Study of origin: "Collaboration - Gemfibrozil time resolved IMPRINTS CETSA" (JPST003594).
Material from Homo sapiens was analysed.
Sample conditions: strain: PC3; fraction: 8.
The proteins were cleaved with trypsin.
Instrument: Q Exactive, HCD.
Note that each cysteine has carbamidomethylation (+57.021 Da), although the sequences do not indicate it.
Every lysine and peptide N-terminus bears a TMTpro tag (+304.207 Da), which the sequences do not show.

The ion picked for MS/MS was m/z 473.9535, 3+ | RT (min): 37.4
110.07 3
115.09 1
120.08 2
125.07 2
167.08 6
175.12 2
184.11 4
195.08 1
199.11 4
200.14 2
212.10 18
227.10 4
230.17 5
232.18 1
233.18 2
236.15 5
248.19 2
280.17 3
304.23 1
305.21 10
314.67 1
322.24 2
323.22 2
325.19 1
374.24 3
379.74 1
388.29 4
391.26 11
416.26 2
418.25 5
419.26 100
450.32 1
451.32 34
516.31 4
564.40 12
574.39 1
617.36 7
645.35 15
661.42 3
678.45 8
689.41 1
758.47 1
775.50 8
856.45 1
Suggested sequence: NPEPNIK (99%)
Molecular formula: C51[13C]14H108N12[15N]4O18
Theoretical neutral mass: 1418.8379 Da
Precursor mass error: +0.6 ppm
Intensity explained: 80%
Backbone bonds with an ion: 6 of 6
Observed mass: 1418.839 Da
Ions assigned:
451.32: y1
564.40: y2
678.45: y3
775.50: y4
419.26: b1
516.31: b2
645.35: b3
856.45: b5
661.42: y3-NH3
758.47: y4-NH3
379.74: y4-NH3++
391.26: a1
617.36: a3
184.11: internal PN-CO
199.11: internal PE-CO
212.10: internal PN
227.10: internal PE
325.19: internal PNI
305.21: cleaved tag